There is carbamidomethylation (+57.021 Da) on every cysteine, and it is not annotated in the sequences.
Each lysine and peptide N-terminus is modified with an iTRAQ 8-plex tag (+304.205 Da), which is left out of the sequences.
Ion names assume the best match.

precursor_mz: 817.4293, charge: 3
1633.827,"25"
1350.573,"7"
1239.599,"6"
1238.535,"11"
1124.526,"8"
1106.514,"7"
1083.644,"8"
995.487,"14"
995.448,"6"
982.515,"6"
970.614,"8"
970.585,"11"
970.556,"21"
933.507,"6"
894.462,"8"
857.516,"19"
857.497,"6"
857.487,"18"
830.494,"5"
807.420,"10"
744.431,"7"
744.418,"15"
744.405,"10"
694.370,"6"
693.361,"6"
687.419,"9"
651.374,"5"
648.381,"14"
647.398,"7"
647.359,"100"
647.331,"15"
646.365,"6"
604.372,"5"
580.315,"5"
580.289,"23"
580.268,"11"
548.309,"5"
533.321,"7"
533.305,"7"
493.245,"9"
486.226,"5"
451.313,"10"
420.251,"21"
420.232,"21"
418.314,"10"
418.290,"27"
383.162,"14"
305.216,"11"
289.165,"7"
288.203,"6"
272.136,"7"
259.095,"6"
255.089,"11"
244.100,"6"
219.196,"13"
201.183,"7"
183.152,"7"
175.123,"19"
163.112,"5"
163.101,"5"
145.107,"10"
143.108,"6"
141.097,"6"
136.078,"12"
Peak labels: 289.165 is y2+ +NR; 493.245 is y4+ +GF; 580.289 is y5+ +S; 693.361 is y6+ +I; 807.420 is y7+ +N; 995.487 is y9+ +TS; 1124.526 is y10+ +E; 420.232 is b1+ +D; 533.321 is b2+ +L; 647.359 is b3+ +N; 744.418 is b4+ +P; 857.497 is b5+ +L; 970.585 is b6+ +L; 272.136 is y2-NH3+; 1106.514 is y10-H2O+; 1350.573 is y12-NH3+
Peptide: DLNPLLLENETSNISGFNR
P(correct): 99%
Mods: only the fixed ones
Elemental formula: C99[13C]7H172N29[15N]O36
Theoretical neutral mass: 2449.2756 Da
Precursor error: -3.9 ppm
Explained intensity: 35%
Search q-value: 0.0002
Neutral mass: 2449.266 Da

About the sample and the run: Sample species: Arachis hypogaea. Experimental condition: run type: fraction series; material: shell; extract: high-pH reversed-phase peptide fraction; itraq channels: mixed treatment conditions. Cleavage enzyme: trypsin. Acquisition was done on TripleTOF 5600.